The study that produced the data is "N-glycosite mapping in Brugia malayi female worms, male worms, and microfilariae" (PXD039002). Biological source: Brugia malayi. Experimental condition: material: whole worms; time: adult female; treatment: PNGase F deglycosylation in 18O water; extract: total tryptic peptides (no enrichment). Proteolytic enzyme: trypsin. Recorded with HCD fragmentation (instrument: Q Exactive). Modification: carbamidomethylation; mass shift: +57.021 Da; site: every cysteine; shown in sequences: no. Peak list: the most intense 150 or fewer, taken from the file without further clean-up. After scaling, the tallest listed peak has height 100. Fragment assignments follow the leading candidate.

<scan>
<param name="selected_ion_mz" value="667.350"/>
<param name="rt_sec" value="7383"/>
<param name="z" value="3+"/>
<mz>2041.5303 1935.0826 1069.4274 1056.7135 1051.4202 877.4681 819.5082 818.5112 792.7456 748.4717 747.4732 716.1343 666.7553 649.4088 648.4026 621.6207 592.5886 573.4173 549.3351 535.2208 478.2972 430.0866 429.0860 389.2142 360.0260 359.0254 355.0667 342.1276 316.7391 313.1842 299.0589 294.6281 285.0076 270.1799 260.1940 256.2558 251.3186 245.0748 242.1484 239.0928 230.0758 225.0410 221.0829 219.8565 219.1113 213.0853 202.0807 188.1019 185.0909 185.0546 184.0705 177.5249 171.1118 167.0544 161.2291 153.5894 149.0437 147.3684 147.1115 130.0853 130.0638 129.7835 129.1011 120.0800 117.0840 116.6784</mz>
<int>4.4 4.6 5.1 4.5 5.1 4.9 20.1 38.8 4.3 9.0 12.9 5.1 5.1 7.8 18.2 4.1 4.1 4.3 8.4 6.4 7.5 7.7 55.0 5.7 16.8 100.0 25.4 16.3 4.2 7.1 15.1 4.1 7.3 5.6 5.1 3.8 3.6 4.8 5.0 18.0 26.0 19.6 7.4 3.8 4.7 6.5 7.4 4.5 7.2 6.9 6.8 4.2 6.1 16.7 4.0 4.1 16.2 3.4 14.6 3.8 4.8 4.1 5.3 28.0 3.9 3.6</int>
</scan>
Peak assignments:
147.1115: y1
260.1940: y2
478.2972: y4
549.3351: y5
648.4026: y6
747.4732: y7
818.5112: y8
230.0758: b2
1069.4274: b10
129.1011: y1-H2O
130.0853: y1-NH3
877.4681: y17-NH3^2
1051.4202: b10-H2O
202.0807: a2
242.1484: internal VAA
270.1799: internal AVV
342.1276: internal PDE
389.2142: internal VAAF
120.0800: F immonium
649.4088: y6 isotope
748.4717: y7 isotope
819.5082: y8 isotope
Assignment: NDPSPDEVNTIAVVAAFIK
P(correct): 99%
PTMs: none; Elemental formula: C89H142N22O30; Calculated monoisotopic mass: 1999.0262 Da; Explained intensity: 36%; Cleavages seen: 9 of 18; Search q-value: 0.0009; Organism: Brugia malayi; Measured neutral mass: 1999.028 Da; Stretches of unproven order: N1-D2, P3-T10, A16-F17